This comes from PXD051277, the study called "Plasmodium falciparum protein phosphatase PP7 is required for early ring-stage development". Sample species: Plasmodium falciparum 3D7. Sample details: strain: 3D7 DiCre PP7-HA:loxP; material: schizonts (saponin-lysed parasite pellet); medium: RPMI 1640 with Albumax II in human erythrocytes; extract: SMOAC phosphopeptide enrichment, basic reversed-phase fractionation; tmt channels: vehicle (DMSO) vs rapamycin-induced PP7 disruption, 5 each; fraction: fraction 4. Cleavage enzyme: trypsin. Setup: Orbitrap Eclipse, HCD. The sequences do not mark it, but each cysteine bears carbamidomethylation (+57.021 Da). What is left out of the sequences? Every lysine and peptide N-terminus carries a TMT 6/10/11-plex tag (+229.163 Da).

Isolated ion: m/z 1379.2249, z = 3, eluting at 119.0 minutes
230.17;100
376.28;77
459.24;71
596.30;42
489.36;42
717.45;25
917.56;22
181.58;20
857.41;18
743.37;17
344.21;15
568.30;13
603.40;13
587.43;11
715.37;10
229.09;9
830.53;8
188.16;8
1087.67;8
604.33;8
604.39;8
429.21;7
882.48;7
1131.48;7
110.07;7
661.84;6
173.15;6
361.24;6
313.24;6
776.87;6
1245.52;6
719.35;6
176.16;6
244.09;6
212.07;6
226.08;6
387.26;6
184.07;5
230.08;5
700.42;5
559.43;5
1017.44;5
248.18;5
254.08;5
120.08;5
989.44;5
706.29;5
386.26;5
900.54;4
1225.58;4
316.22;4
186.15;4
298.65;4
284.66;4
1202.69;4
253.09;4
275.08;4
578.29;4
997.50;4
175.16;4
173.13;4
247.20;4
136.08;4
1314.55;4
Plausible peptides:
1. NDHFNCNNS[+79.9663]NIS[+79.9663]S[+79.9663]DENENNMNDGISINNIK	85%
Modifications: phosphorylation on S9, phosphorylation on S12 and phosphorylation on S13 | Molecular formula: C151[13C]8H252N47[15N]2O70P3S2 | Calculated mass: 4134.6529 Da | Error: -0.0 ppm | Explained intensity: 77% | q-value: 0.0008 | Organism: Plasmodium falciparum
Labelled peaks: immonium H 110.07 | immonium F 120.08 | internal-EN-18 226.08 | internal-NN 229.09 | internal-ND 230.08 | cleaved tag 230.17 | internal-EN 244.09 | internal-DH 253.09 | internal-NC 275.08 | b3^2 298.65 | a1 316.22 | b1 344.21 | y1 376.28 | b5^2 429.21 | b2 459.24 | y2 489.36 | a3 568.30 | b3-18 578.29 | b3 596.30 | y3 603.40 | y4-17 700.42 | a4 715.37 | y4 717.45 | b4 743.37 | y5 830.53 | b5 857.41 | y6-17 900.54 | y6 917.56 | a6 989.44 | b6 1017.44 | y8 1087.67 | b7 1131.48 | y9 1202.69 | b8 1245.52 | b9-98 1314.55